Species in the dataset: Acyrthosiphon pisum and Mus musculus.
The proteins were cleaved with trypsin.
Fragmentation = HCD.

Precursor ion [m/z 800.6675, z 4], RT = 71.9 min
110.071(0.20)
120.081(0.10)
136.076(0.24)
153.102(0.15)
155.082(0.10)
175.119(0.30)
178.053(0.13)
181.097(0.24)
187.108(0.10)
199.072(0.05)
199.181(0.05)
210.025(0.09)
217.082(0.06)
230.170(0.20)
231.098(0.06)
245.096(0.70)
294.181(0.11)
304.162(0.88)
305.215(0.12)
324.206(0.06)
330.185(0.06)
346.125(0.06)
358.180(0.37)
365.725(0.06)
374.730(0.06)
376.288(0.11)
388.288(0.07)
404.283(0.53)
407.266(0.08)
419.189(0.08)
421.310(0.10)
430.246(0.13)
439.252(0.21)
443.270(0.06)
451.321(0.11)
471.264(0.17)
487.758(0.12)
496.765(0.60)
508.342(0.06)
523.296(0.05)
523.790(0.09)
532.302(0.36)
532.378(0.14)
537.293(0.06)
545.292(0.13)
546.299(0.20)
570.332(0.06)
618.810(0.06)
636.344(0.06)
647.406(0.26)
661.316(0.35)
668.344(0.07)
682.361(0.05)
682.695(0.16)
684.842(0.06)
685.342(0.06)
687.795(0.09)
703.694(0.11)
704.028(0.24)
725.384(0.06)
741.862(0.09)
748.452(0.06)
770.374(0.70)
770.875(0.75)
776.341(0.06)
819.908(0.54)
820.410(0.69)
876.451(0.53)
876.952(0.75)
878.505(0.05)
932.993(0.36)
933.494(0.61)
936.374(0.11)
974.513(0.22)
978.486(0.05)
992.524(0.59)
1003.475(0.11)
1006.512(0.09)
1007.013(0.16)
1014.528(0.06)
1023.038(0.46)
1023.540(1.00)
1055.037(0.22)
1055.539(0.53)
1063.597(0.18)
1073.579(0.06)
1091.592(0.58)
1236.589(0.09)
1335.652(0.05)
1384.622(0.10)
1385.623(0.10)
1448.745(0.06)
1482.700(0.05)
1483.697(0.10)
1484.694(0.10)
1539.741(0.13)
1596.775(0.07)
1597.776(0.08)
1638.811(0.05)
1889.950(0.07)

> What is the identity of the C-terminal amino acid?
The residue is arginine (R).

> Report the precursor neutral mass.
3198.641 Da, i.e. (m/z − 1.00728) × 4.

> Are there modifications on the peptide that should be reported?
Yes, the peptide has a TMTpro tag on K2, oxidation on M9, a TMTpro tag on K15 and carbamidomethylation on C16.

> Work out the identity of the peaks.
175.119: y1, 199.072: int DT-H2O, 217.082: int DT, 231.098: int TE, 245.096: int PM(ox), 304.162: y2, 305.215: cleaved tag, 324.206: b3^2, 346.125: int DTE, 358.180: int PM(ox)I, 365.725: b4-H2O^2, 374.730: b4^2, 419.189: y3, 430.246: b5-H2O^2, 439.252: b5^2, 471.264: int PM(ox)IL, 487.758: b6-H2O^2, 496.765: b6^2, 532.378: b2, 537.293: b7-H2O^2, 546.299: b7^2, 570.332: int PM(ox)ILV, 647.406: b3, 661.316: y5, 668.344: b9^2, 684.842: y8^2, 685.342: y8^2 isotope, 703.694: y15^3, 704.028: y15^3 isotope, 741.862: y9^2, 748.452: b4, 770.374: y10^2, 770.875: y10^2 isotope, 776.341: y6, 819.908: y11^2, 820.410: y11^2 isotope, 876.451: y12^2, 876.952: y12^2 isotope, 932.993: y13^2, 933.494: y13^2 isotope, 936.374: y7, 974.513: b6-H2O, 992.524: b6, 1006.512: y14^2, 1007.013: y14^2 isotope, 1023.038: y15-CH4SO^2, 1023.540: y15-CH4SO^2 isotope, 1055.037: y15^2, 1055.539: y15^2 isotope, 1063.597: a7, 1073.579: b7-H2O, 1091.592: b7, 1539.741: y10, 1638.811: y11

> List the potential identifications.
VK(tmtpro)DTEDVPM(ox)ILVGNK(tmtpro)C(cam)DLEDER
Match confidence: high, 95%

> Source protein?
Ras-related protein Rap-1A (Rap1a, P62835, Mus musculus), residues 103 to 124 (shared; other genes: 1).

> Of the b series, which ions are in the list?
b2, b3, b4, b5, b6, b7 and b9.

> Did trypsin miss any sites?
Yes, 2; the enzyme did not cut after K2 and K15.